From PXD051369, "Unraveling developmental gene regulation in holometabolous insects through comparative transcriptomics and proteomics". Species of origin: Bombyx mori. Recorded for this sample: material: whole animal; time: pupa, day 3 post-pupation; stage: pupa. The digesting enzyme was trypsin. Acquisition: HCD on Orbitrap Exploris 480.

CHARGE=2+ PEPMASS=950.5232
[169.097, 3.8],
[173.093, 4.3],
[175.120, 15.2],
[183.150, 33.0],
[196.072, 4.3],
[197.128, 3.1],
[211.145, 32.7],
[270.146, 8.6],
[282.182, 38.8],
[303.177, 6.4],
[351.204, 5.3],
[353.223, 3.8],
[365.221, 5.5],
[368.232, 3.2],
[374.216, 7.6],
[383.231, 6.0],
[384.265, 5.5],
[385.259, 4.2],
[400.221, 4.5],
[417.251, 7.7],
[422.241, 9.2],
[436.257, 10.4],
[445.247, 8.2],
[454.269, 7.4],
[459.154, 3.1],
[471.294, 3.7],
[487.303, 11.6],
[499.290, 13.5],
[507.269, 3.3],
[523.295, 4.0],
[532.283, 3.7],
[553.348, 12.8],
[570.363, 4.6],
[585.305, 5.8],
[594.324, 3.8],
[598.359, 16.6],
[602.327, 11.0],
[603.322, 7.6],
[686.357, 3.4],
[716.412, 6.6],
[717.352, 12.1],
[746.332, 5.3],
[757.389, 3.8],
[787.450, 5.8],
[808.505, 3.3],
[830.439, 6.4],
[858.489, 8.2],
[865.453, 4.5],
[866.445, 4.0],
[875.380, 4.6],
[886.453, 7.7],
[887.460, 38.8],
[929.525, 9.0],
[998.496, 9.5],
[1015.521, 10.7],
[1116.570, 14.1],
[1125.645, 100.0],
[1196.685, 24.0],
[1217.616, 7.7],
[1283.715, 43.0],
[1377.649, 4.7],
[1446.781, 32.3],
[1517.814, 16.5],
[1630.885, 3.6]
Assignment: TAPLAYSAPVAAAYPAPLR
Confidence in the match: 0.99
Formula: C89H138N22O24
Bonds covered: 14 of 18
Organism: Bombyx mori
Residues the ladder does not order: T1-A2, P9-V10, P15-A16, P17-L18
Ion assignments: {"y1": 175.120, "y3": 385.259, "y5": 553.348, "y6": 716.412, "y7": 787.450, "y8": 858.489, "y9": 929.525, "y11": 1125.645, "y12": 1196.685, "y13": 1283.715, "y14": 1446.781, "y15": 1517.814, "b2": 173.093, "b3": 270.146, "b4": 383.231, "b5": 454.269, "y3-NH3": 368.232, "b4-H2O": 365.221, "b5-H2O": 436.257, "b7-H2O": 686.357, "b8-H2O": 757.389, "int(AP)": 169.097, "int(PL-CO)": 183.150, "int(PV)": 197.128, "int(PL)": 211.145, "int(APL)": 282.182, "int(APLA)": 353.223, "int(PLAY)": 445.247, "int(PLAYS)": 532.283}